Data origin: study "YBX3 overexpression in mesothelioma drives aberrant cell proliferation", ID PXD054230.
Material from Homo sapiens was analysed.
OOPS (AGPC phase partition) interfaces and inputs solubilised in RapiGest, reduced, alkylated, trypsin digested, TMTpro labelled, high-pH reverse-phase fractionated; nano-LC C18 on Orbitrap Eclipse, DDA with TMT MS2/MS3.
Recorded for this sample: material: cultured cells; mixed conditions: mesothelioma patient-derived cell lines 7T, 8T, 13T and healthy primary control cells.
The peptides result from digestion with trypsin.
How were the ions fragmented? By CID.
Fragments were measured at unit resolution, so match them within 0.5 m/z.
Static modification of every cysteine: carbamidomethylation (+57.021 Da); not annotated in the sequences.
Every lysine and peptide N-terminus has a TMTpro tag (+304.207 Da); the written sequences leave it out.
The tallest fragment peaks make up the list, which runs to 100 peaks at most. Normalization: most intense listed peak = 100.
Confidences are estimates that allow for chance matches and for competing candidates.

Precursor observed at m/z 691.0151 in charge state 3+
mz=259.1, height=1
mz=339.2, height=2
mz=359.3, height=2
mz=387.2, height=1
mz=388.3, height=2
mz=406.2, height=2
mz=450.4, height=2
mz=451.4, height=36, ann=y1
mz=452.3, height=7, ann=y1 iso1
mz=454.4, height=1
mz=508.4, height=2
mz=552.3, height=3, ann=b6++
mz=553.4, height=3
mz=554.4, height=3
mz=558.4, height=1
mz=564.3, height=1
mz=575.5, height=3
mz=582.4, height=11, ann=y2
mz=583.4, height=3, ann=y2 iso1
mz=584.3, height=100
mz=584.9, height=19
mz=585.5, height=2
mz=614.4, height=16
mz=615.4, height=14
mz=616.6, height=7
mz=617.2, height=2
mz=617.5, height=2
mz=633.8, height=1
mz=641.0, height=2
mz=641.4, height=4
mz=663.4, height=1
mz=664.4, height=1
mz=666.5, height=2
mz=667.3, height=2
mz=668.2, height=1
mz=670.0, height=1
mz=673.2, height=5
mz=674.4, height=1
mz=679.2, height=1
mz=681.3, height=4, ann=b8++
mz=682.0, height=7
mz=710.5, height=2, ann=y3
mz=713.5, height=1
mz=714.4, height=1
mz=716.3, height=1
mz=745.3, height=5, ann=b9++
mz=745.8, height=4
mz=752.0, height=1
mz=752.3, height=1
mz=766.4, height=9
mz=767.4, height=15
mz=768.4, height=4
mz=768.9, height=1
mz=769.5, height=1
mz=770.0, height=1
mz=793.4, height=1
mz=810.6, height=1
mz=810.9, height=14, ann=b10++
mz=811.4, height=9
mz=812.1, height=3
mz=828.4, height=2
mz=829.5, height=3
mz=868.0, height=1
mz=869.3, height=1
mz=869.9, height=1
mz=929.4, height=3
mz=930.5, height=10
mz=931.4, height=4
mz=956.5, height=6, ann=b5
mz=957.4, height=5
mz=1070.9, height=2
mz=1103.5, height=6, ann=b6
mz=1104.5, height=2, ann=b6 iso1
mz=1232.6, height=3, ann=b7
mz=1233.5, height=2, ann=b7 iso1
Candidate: MLDEYFEEQMK
How sure: 0.90
Mods: only the fixed ones
Formula: C80[13C]14H145N15[15N]4O28S2
Calculated monoisotopic mass: 2070.0299 Da
Explained intensity: 26%
Cleavages seen: 6 of 10
Precursor neutral mass: 2070.023 Da
Stretches of unproven order: M1-Y5